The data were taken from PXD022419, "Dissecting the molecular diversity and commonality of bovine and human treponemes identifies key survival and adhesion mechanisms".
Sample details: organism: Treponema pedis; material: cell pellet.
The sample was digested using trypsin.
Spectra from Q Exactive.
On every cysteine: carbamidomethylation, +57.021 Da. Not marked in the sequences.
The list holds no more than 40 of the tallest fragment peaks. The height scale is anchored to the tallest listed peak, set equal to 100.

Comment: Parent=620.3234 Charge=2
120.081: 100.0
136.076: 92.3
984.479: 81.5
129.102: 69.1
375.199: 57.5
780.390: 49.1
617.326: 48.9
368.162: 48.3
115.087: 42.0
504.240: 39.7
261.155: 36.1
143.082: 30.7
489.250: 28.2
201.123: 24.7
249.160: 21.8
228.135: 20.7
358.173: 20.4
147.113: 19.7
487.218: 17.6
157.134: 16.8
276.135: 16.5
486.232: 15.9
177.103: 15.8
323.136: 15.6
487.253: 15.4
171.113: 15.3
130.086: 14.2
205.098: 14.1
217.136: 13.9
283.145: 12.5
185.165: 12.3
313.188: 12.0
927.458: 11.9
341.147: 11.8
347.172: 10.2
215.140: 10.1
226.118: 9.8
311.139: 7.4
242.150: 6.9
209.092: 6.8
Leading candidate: AAIGFYLENNK
Estimated probability: 0.99
Molecular formula: C57H86N14O17
Monoisotopic mass: 1238.6295 Da
Explained intensity: 79%
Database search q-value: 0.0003
From protein: Serine protease (TPE_0763, S6A859)
Order taken from the database: none
Fragment assignments:
| m/z | ion |
|---|---|
| 115.087 | a2 |
| 120.081 | Imm-F |
| 129.102 | y1-H2O |
| 130.086 | y1-NH3 |
| 136.076 | Imm-Y |
| 143.082 | b2 |
| 147.113 | y1 |
| 171.113 | int IG |
| 177.103 | int GF-CO |
| 205.098 | int GF |
| 242.150 | int AIG |
| 261.155 | y2 |
| 283.145 | int FY-CO |
| 311.139 | int FY |
| 313.188 | b4 |
| 358.173 | y3-NH3 |
| 368.162 | int GFY |
| 375.199 | y3 |
| 486.232 | y4-H2O |
| 487.218 | y4-NH3 |
| 504.240 | y4 |
| 617.326 | y5 |
| 780.390 | y6 |
| 927.458 | y7 |
| 984.479 | y8 |